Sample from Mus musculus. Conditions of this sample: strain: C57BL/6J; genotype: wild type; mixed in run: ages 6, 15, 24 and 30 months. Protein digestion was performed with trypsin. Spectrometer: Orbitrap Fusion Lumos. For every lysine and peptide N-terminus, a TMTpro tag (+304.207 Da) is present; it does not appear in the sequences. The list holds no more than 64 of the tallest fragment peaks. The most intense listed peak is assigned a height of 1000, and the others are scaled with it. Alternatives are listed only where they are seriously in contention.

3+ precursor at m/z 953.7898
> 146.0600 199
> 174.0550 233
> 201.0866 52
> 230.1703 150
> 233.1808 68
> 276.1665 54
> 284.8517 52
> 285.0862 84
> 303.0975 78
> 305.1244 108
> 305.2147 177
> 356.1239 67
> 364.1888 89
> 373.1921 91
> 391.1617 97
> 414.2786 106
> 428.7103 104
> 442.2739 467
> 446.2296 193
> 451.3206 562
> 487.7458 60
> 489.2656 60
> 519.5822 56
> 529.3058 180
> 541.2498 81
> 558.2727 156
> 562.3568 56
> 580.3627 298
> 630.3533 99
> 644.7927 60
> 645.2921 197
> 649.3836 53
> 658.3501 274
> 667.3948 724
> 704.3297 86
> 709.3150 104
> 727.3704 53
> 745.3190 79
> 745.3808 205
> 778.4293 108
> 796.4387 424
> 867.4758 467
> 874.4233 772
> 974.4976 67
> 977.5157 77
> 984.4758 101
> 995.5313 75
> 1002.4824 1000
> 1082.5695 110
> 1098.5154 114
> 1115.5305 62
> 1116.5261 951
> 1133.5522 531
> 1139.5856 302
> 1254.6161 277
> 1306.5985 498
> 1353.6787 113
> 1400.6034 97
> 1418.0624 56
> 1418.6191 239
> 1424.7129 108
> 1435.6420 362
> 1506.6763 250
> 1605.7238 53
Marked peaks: 451.3206 [y1 +K] | 580.3627 [y2 +E] | 667.3948 [y3 +S] | 796.4387 [y4 +E] | 867.4758 [y5 +A] | 995.5313 [y6 +Q] | 1082.5695 [y7 +S] | 1139.5856 [y8 +G] | 1254.6161 [y9 +D] | 1353.6787 [y10 +V] | 1424.7129 [y11 +A] | 442.2739 [b1 +H] | 529.3058 [b2 +S] | 658.3501 [b3 +E] | 745.3808 [b4 +S] | 373.1921 [b4²⁺] | 874.4233 [b5 +E] | 1002.4824 [b6 +Q] | 1116.5261 [b7 +N] | 1306.5985 [b8 +W(kyn)] | 1435.6420 [b9 +E] | 1506.6763 [b10 +A] | 562.3568 [y2-H2O] | 649.3836 [y3-H2O] | 778.4293 [y4-H2O] | 977.5157 [y6-H2O] | 489.2656 [y6-H2O²⁺] | 727.3704 [b4-H2O] | 364.1888 [b4-H2O²⁺] | 428.7103 [b5-H2O²⁺] | 984.4758 [b6-H2O] | 1098.5154 [b7-H2O] | 644.7927 [b8-H2O²⁺] | 645.2921 [b8-NH3²⁺] | 1418.6191 [b9-NH3] | 709.3150 [b9-H2O²⁺] | 414.2786 [a1] | 630.3533 [a3] | 201.0866 [internal-EA] | 305.1244 [internal-NW(kyn)] | 391.1617 [internal-W(kyn)EA] | 305.2147 [tag ion]
Peptide call: HSESEQNW(kyn)EAVDGSQAESEK [high, 90%]
Theoretical neutral mass: 2858.3452 Da | Mass error: +0.8 ppm | Cleavages seen: 19 of 19 | Protein: Cation-independent mannose-6-phosphate receptor (Igf2r, Q07113) | Position in protein: 487-506 | Taxon: Mus musculus | Observed mass: 2858.348 Da